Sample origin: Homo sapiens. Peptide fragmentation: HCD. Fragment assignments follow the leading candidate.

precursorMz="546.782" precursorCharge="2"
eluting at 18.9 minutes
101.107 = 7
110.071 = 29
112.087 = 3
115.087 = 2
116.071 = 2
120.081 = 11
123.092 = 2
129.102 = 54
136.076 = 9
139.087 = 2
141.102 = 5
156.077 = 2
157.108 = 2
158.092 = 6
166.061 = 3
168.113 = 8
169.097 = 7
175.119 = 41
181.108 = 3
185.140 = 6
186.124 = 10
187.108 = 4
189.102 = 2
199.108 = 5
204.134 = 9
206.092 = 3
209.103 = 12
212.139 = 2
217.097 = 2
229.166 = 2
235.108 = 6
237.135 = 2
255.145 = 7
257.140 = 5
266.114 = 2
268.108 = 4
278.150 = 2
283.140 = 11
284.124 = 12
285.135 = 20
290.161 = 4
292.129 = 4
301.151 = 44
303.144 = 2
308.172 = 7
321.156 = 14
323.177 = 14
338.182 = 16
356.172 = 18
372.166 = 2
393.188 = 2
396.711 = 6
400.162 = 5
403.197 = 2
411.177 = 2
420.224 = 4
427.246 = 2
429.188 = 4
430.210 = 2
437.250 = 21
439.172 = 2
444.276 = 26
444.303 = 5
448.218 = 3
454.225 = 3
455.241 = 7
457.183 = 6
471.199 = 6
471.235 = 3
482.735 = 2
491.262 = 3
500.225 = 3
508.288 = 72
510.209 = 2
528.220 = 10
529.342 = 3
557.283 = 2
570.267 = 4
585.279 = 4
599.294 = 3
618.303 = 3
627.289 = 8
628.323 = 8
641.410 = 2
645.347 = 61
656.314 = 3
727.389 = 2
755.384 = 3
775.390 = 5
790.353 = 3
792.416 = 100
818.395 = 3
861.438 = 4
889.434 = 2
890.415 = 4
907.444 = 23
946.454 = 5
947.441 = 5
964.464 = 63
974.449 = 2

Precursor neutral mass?
The value is 1091.549 Da, the product of (m/z − 1.00728) and 2.

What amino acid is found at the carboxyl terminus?
Arginine (R)

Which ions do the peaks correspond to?
y1 +R = 175.119, y2 +Y = 338.182, y3 +V = 437.250, y4 +A = 508.288, y5 +H = 645.347, y5(2+) = 323.177, y6 +F = 792.416, y6(2+) = 396.711, y7 +N[Deamidated] = 907.444, y7(2+) = 454.225, y8 +G = 964.464, y8(2+) = 482.735, b2 +KG = 186.124, b3 +N[Deamidated] = 301.151, b4 +F = 448.218, b5 +H = 585.279, b6 +A = 656.314, b7 +V = 755.384, y1-H2O = 157.108, y1-NH3 = 158.092, y2-NH3 = 321.156, y3-NH3 = 420.224, y4-NH3 = 491.262, y5-NH3 = 628.323, y6-NH3 = 775.390, y7-NH3 = 890.415, y8-NH3 = 947.441, b2-H2O = 168.113, b2-NH3 = 169.097, b3-H2O = 283.140, b3-NH3 = 284.124, b4-H2O = 430.210, a1 = 101.107, a5 = 557.283, a7 = 727.389, int. HA-CO = 181.108, int. HA = 209.103, int. FH-CO = 257.140, int. FH = 285.135, int. HAV = 308.172, int. FHA = 356.172, int. N[Deamidated]FH = 400.162, int. FHAV = 455.241, int. GN[Deamidated]FH = 457.183, int. N[Deamidated]FHA = 471.199, int. HAVY = 471.235, Imm-H = 110.071, Imm-R-NH3 = 112.087, Imm-F = 120.081, Imm-Y = 136.076

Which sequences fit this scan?
- KGN[Deamidated]FHAVYR: 99%

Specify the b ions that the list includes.
b2, b3, b4, b5, b6 and b7.

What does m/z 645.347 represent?
m/z 645.347: y5, the last 5 residues (HAVYR), charge 1+.